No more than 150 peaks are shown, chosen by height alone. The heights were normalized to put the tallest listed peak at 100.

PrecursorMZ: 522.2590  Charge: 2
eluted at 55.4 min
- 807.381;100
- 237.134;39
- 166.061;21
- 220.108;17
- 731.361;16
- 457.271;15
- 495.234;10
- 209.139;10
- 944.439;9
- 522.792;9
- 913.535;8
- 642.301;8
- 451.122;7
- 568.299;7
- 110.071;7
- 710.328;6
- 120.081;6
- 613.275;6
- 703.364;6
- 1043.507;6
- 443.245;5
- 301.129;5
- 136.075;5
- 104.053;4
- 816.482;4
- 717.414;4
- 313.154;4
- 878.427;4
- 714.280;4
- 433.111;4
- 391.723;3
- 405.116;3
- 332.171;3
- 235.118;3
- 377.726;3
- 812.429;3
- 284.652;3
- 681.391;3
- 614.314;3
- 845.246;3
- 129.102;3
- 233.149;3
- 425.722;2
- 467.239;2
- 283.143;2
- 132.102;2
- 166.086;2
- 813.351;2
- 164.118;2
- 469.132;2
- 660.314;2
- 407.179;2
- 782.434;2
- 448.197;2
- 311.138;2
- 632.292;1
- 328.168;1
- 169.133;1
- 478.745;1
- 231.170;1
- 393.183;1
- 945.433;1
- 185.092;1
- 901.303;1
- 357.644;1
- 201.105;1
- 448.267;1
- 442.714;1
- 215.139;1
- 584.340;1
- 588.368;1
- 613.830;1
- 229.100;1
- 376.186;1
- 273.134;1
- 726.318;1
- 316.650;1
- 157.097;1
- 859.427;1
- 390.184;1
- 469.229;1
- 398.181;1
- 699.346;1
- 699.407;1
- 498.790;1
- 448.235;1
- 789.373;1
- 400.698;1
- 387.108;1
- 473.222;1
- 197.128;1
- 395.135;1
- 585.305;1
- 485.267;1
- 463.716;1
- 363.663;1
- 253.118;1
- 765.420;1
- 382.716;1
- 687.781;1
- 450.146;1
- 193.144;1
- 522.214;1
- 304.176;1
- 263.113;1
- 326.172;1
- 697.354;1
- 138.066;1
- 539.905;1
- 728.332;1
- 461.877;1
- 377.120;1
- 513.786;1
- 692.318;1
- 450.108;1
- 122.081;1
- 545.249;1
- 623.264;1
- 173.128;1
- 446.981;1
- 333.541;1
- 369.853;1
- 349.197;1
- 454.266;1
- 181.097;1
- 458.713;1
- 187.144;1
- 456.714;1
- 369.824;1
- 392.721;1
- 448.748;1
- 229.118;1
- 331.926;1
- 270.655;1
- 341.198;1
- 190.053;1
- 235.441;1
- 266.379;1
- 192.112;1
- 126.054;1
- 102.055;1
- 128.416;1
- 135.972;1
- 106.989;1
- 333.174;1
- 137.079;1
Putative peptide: VHPPHYFF - 0.99
Formula: C54H66N12O10 | Error: +0.9 ppm | Matched intensity: 56% | Species: Homo sapiens | Precursor neutral mass: 1042.503 Da
Fragment matches: immonium H (110.071), immonium F (120.081), immonium Y (136.075), immonium Y isotope (137.079), y1 (166.086), a2 (209.139), internal HP (235.118), b2 (237.134), internal HY-28 (273.134), internal YF-28 (283.143), b5^2 (284.652), internal HY (301.129), internal YF (311.138), y2 (313.154), internal HPP (332.171), internal HPP isotope (333.174), internal PHY (398.181), internal HYF (448.197), internal HPPH (469.229), internal PPHY (495.234), internal PHYF (545.249), b5 (568.299), y4 (613.275), internal PPHYF (642.301), a6 (703.364), y5 (710.328), b6 (731.361), y6 (807.381), b7 (878.427), y7 (944.439), parent (1043.507)

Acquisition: Derived from Homo sapiens. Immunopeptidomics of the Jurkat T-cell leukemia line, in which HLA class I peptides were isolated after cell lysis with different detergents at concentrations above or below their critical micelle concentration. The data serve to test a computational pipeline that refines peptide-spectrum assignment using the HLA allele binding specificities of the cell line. No enzymatic digestion preceded the measurement of these peptides. Recorded on Orbitrap Fusion Lumos.